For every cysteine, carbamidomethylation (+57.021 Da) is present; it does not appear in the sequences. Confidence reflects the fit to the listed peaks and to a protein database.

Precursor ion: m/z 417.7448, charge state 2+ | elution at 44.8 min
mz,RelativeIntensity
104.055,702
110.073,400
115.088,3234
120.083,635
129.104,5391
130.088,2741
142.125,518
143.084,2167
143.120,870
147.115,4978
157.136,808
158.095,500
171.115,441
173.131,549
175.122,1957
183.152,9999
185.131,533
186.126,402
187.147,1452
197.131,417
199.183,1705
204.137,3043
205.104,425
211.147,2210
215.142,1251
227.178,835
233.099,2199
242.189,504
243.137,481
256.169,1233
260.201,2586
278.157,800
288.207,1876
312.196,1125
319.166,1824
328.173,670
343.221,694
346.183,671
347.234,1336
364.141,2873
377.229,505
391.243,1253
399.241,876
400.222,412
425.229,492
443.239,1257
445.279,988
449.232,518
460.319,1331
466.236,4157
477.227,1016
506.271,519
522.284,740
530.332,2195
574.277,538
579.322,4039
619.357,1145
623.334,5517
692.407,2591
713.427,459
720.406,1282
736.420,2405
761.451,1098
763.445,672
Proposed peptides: {"AALLFDGK": "confident, 99%"}
PTMs: none; Calculated mass: 833.4647 Da; Matched intensity: 36%; Bonds covered: 7 of 7; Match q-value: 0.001; Observed mass: 833.475 Da
Peak labels:
mz,ion
115.09,a2
120.08,F immonium
129.10,y1-H2O
130.09,y1-NH3
143.08,b2
147.12,y1
186.13,y2-H2O
204.14,y2
256.17,b3
319.17,y3
466.24,y4
579.32,y5
692.41,y6
763.45,y7

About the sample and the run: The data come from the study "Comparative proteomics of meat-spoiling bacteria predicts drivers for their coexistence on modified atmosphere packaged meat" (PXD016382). Recorded for this sample: material: bacterial cells; medium: meat simulation medium; time: exponential growth phase. Digested with trypsin. Instrument used: Q Exactive HF-X. Fragmentation used: HCD.